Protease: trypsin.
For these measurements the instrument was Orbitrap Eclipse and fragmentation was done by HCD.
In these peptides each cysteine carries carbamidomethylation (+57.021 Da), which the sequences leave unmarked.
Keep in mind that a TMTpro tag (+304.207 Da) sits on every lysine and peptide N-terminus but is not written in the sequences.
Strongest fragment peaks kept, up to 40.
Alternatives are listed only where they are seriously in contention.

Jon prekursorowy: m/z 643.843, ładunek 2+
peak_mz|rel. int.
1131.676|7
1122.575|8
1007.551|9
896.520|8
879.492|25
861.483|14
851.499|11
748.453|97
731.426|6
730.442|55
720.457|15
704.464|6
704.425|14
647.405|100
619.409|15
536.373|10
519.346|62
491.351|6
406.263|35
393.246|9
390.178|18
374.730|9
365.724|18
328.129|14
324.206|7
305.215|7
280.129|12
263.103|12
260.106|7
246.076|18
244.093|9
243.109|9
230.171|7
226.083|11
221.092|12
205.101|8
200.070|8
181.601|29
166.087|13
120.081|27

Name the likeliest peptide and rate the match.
{"TLQTMQNF": "almost certain"}

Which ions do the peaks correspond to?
{"647.405": "b3+", "748.453": "b4+", "519.346": "b2+", "730.442": "b4-H2O+", "406.263": "b1+", "120.081": "F immonium", "879.492": "b5+", "390.178": "y3-H2O+", "720.457": "a4+", "619.409": "a3+", "861.483": "b5-H2O+", "166.087": "y1+", "263.103": "y2-NH3+", "280.129": "y2+", "851.499": "a5+", "243.109": "int(QN)", "1007.551": "b6+", "305.215": "intact tag", "260.106": "int(MQ)", "491.351": "a2+", "731.426": "b4-NH3+"}

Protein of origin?
Charged multivesicular body protein 2b (Chmp2b, Q8BJF9), residues 121 to 128.

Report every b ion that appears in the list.
b1, b2, b3, b4, b5 and b6.

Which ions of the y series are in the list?
y1 and y2.

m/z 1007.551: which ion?
The peak at m/z 1007.551 is b6+: the first 6 residues (TLQTMQ), charge 1+.